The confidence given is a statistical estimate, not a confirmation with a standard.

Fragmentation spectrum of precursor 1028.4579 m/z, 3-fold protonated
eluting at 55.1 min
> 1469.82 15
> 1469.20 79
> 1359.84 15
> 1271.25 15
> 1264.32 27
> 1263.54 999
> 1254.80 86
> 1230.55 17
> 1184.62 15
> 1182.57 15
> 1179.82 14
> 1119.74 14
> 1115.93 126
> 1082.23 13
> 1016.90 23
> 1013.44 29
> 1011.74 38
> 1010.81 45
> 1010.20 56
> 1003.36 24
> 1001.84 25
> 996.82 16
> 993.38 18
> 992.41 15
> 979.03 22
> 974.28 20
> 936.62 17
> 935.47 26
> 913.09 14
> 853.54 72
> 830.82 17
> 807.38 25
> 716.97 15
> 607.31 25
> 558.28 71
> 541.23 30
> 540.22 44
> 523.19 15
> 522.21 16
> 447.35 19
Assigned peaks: 607.31 (y5); 807.38 (y7 +SL); 1010.20 (y16++); 1115.93 (y18++ +PD); 1263.54 (y21++ +PPT); 558.28 (b6); 853.54 (b9 +PPT); 1469.20 (b26++); 1254.80 (y21-H2O++); 540.22 (b6-H2O)
Putative peptide: VSSNGLPPTPDQELC(+57.02)EC(+57.02)MFNSLSC(+57.02)NVK
Chance of being right: 0.60
Competing matches: none
Neutral mass: 3082.352 Da

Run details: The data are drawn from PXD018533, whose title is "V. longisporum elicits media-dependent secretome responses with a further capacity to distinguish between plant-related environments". Organism(s): Verticillium longisporum. Sample conditions: strain: Vl43; material: culture supernatant (exoproteome); medium: simulated xylem medium; time: 4 days in test medium after 4 days pre-culture. Proteolytic enzyme: trypsin. The instrument was LTQ Orbitrap Velos, and the fragmentation method was CID. MS2 resolution: low (0.5 m/z tolerance).